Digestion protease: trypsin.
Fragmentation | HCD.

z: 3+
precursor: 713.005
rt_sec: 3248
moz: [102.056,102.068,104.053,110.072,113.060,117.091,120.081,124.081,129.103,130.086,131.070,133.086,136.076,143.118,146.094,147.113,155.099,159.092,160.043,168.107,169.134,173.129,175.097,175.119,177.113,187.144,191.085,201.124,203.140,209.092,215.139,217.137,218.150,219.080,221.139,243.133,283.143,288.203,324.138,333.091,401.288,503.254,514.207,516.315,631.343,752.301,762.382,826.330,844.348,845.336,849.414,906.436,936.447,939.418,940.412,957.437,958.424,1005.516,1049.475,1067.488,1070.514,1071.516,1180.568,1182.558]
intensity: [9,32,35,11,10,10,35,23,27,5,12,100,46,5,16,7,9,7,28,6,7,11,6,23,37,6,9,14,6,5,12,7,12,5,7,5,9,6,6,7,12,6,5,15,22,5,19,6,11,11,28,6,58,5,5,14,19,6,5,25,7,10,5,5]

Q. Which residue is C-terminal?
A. Residue: arginine (R).

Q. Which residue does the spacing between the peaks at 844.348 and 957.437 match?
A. Gap 113.089: leucine or isoleucine (L/I), residue mass 113.084.

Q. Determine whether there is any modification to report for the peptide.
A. Yes. On the peptide: carbamidomethylation on C4.

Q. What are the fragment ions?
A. 175.119 y1, 288.203 y2, 401.288 y3, 516.315 y4, 631.343 y5, 762.382 y6, 849.414 y7, 936.447 y8, 1067.488 y9, 1180.568 y10, 844.348 b8, 957.437 b9, 1070.514 b10, 1049.475 y9-H2O, 209.092 b2-H2O, 939.418 b9-H2O, 102.056 a1, 104.053 Imm-M

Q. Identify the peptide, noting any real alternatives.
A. EPGC(cam)ETIGLLMSSMDDLIR
Confidence: 99%